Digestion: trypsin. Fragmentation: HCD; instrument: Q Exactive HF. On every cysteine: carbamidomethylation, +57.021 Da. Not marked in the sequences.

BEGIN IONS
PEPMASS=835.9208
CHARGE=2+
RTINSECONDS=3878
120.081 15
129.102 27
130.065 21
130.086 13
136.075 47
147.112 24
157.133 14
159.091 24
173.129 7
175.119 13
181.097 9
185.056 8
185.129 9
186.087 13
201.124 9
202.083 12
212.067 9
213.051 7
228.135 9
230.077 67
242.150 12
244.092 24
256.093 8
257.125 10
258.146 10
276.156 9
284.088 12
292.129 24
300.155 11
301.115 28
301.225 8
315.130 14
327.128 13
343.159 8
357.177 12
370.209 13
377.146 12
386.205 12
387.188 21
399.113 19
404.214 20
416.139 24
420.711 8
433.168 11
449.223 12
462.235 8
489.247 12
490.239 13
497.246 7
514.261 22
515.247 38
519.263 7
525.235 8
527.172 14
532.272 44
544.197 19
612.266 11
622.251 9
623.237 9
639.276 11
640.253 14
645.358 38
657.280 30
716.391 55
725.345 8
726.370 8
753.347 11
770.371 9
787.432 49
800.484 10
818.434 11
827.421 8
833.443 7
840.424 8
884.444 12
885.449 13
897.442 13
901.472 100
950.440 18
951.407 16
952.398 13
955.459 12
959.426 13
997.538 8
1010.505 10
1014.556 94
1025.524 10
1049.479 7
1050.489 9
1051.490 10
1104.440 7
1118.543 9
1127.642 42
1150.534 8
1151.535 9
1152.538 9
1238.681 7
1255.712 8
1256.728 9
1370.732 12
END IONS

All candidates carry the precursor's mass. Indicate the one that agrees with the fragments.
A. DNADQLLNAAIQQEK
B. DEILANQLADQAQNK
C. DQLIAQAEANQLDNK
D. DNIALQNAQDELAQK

Candidate A: DNADQLLNAAIQQEK. Matched b and y ion counts: 19 for A, 1 for B, 3 for C and 4 for D.

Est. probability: 0.99
Assigned peaks:
- y1-H2O, 129.102
- y1-NH3, 130.086
- y1, 147.112
- internal-AI-CO, 157.133
- internal-AI, 185.129
- internal-NA, 186.087
- a2, 202.083
- b2-H2O, 212.067
- b2-NH3, 213.051
- internal-LN, 228.135
- b2, 230.077
- internal-QL, 242.150
- internal-DQ, 244.092
- internal-QQ, 257.125
- y2-H2O, 258.146
- y2, 276.156
- b3-NH3, 284.088
- b3, 301.115
- internal-ADQ, 315.130
- internal-DQL, 357.177
- internal-IQQ, 370.209
- y3-H2O, 386.205
- y3-NH3, 387.188
- b4-NH3, 399.113
- y3, 404.214
- b4, 416.139
- y4-H2O, 514.261
- y4-NH3, 515.247
- b5-NH3, 527.172
- y4, 532.272
- b5, 544.197
- b6-H2O, 639.276
- b6-NH3, 640.253
- y5, 645.358
- b6, 657.280
- y6, 716.391
- b7-NH3, 753.347
- b7, 770.371
- y7, 787.432
- y8-NH3, 884.444
- y8-NH3 13C, 885.449
- y8, 901.472
- b9, 955.459
- y9-NH3, 997.538
- y9, 1014.556
- y10, 1127.642
- y11-NH3, 1238.681
- y11, 1255.712
- y12, 1370.732